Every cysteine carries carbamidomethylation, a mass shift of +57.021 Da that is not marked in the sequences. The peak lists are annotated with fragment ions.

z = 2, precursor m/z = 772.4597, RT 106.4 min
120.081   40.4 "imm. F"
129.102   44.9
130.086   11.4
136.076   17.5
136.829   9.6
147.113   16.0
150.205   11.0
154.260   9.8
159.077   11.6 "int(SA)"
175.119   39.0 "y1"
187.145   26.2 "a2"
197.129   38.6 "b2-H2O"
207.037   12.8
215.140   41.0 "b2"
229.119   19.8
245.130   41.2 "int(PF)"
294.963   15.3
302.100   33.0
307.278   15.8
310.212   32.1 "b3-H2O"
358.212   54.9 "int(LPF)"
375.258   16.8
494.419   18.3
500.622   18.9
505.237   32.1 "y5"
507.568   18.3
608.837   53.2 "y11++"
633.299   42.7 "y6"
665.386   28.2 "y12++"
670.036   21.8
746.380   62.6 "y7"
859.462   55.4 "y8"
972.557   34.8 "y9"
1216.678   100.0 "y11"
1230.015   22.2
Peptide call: LTLPFLLLQGSADR (fairly confident)
Elemental formula: C71H118N18O20
Precursor mass error: +18.0 ppm
Explained intensity: 69%
Protein match: Monoglyceride lipase (Mgll, O35678)
Location: 227-240
Observed mass: 1542.905 Da
Order not fixed by the main ion series: L1-T2, P4-F5, G10-D13

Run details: Sample organism: Mus musculus. Experimental condition: material: brain tryptic digest; dose: 100 ng peptide injected. Digestion: trypsin. Tandem mass spectra were obtained on Q Exactive by means of HCD fragmentation.